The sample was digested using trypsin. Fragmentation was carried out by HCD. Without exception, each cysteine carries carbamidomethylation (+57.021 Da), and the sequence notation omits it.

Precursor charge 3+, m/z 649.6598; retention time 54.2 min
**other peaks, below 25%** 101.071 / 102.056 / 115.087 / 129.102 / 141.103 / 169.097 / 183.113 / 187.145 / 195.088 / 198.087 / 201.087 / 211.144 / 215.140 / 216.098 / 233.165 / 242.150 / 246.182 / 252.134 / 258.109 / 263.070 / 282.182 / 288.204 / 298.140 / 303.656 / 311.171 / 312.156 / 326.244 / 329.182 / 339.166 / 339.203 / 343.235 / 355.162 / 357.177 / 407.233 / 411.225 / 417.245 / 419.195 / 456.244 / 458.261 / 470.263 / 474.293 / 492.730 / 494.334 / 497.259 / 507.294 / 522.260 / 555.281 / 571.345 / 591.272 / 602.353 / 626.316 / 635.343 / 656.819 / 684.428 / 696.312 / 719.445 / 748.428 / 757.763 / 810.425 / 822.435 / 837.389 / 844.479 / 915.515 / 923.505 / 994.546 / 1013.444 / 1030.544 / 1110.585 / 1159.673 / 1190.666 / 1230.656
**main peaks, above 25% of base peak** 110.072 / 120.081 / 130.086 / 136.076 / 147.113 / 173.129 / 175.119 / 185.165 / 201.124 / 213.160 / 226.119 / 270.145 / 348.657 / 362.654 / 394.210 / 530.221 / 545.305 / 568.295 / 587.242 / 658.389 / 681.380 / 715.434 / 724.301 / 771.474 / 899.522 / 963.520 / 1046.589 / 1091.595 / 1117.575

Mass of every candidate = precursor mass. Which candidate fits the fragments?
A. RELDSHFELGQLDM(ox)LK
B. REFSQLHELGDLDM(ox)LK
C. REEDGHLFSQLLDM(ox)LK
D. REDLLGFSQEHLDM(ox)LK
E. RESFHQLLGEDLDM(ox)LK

C, namely REEDGHLFSQLLDM(ox)LK.

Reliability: confident
Ion assignments:
| m/z | ion |
|---|---|
| 101.071 | immonium Q |
| 102.056 | immonium E |
| 110.072 | immonium H |
| 120.081 | immonium F |
| 129.102 | y1-H2O |
| 130.086 | y1-NH3 |
| 147.113 | y1 |
| 311.171 | internal SQL-H2O |
| 329.182 | internal SQL |
| 343.235 | y3-CH4SO |
| 362.654 | b6++ |
| 407.233 | y3 |
| 419.195 | b7++ |
| 458.261 | y4-CH4SO |
| 470.263 | internal QLLD |
| 492.730 | b8++ |
| 522.260 | y4 |
| 530.221 | b4 |
| 571.345 | y5-CH4SO |
| 587.242 | b5 |
| 591.272 | b10-H2O++ |
| 635.343 | y5 |
| 656.819 | b11++ |
| 684.428 | y6-CH4SO |
| 724.301 | b6 |
| 748.428 | y6 |
| 837.389 | b7 |
| 899.522 | y8-CH4SO |
| 963.520 | y8 |
| 1046.589 | y9-CH4SO |
| 1110.585 | y9 |
| 1159.673 | y10-CH4SO |
Probable second peptide in the scan: LVLPAPQISDAELQEVVK, 3+, precursor 650.37. Ions: b2 213.160, y2 246.182, b3 326.244, y4 474.293, b5 494.334, y5 602.353, y6 715.434, b7 719.445, y7 844.479, y8 915.515, y9 1030.544, y10 1117.575, y11 1230.656